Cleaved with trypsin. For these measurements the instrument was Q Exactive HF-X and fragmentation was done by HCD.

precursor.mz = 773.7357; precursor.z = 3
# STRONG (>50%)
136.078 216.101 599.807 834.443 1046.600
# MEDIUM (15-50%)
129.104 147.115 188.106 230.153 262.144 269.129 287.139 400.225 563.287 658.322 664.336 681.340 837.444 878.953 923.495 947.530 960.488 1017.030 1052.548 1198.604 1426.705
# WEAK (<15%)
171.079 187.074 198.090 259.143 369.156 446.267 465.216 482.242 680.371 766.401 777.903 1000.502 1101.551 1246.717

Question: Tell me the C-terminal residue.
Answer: Lysine, K.

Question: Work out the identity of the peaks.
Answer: 147.115: y1 +K, 262.144: y2 +D, 446.267: y4 +AI, 680.371: y6 +AY, 923.495: y9 +SGV, 1426.705: y13, 777.903: y14(2+) +K, 878.953: y16(2+) +TT, 960.488: y17(2+) +Y, 1017.030: y18(2+) +L, 1052.548: y19(2+) +A, 216.101: b2 +NT, 287.139: b3 +A, 400.225: b4 +L, 563.287: b5 +Y, 664.336: b6 +T, 129.104: y1-18, 198.090: b2-18, 269.129: b3-18, 188.106: a2, 259.143: a3, 230.153: int. TK, 136.078: Y immonium

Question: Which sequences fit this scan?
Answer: NTALYTTKPNYESGVAYAIDK
Conf.: very strong
Apparently also in the isolation window: GEYPTYAHSFFTK (2+, m/z 774.37): 187.074: b2, 766.401: y6, 1000.502: y8, 1101.551: y9, 1198.604: y10